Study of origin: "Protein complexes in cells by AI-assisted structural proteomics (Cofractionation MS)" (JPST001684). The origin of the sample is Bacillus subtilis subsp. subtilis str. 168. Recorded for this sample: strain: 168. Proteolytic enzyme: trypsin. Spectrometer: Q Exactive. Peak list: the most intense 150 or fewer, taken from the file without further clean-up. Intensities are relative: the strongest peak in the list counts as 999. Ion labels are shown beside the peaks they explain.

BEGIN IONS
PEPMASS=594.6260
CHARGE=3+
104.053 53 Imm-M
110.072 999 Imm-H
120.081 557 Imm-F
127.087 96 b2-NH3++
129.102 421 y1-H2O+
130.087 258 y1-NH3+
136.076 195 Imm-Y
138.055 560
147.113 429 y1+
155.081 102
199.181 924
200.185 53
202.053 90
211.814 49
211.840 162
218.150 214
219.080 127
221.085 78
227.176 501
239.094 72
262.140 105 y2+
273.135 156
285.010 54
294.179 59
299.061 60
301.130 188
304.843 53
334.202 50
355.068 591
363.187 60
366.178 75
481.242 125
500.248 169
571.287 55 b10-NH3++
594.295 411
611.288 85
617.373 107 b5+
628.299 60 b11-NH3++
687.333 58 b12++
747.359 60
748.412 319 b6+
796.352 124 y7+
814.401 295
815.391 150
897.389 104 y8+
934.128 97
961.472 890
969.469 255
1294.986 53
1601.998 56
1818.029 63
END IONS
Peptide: RILYAMHTDGNTFDK (99%)
Chemical formula: C78H120N22O24S
Calculated monoisotopic mass: 1780.8567 Da
Explained intensity: 36%
Bond coverage: 7 of 14
From protein: DNA topoisomerase 4 subunit A (parC, Q45066)
Position in protein: 46-60
Measured neutral mass: 1780.856 Da